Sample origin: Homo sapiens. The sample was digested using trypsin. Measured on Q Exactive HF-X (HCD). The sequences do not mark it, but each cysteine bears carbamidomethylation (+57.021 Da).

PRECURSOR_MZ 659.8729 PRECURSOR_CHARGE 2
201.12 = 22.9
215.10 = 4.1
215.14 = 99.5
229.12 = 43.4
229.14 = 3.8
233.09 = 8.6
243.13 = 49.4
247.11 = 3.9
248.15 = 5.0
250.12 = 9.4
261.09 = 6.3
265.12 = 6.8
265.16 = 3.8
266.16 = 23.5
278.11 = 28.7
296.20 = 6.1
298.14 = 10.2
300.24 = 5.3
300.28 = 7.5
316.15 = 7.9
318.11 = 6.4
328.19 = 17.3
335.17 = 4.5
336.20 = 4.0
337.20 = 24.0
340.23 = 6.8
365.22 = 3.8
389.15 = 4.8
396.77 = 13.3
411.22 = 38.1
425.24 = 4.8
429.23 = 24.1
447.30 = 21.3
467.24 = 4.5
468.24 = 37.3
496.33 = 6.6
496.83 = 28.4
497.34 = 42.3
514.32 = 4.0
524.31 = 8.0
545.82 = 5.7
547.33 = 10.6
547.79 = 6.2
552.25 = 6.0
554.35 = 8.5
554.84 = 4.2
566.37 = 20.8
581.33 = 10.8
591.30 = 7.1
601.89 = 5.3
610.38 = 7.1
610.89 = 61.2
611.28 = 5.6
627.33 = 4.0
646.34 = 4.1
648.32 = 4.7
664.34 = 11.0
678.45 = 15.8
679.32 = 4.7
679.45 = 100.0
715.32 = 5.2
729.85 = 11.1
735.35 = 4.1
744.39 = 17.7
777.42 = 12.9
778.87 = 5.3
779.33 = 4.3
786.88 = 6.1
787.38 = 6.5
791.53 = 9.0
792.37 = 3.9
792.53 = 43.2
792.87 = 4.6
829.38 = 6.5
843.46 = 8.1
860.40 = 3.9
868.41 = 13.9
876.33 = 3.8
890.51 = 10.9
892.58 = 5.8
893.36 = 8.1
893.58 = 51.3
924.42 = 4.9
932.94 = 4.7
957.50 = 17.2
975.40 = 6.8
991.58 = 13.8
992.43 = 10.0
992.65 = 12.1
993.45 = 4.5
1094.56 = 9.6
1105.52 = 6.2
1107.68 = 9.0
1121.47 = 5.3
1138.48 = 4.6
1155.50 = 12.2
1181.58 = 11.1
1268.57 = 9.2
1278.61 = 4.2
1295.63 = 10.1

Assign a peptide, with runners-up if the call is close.
LDVTILS[+79.9663]PSR[+6.0201]K[+4.0251] [almost certain]

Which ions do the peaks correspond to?
201.12 is a2; 215.10 is int. DV; 215.14 is int. TI; 229.12 is b2; 298.14 is int. DVT-H2O; 316.15 is int. DVT; 328.19 is b3; 340.23 is y6-H3PO4²⁺; 396.77 is y7-H3PO4²⁺; 411.22 is b4-H2O; 429.23 is b4; 447.30 is y8-H3PO4²⁺; 496.83 is y9-H3PO4²⁺; 497.34 is y4; 524.31 is b5-H2O; 545.82 is y9²⁺; 554.35 is y10-H3PO4²⁺; 566.37 is y5-H3PO4; 610.89 is precursor-H3PO4²⁺; 646.34 is y5-H2O; 664.34 is y5; 679.45 is y6-H3PO4; 777.42 is y6; 792.53 is y7-H3PO4; 890.51 is y7; 893.58 is y8-H3PO4; 992.65 is y9-H3PO4; 1107.68 is y10-H3PO4

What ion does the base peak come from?
The peak at m/z 679.45 comes from y6-H3PO4, that is, the last 6 residues (LSPSRK), charge 1+ after loss of phosphoric acid.

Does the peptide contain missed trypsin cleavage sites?
No.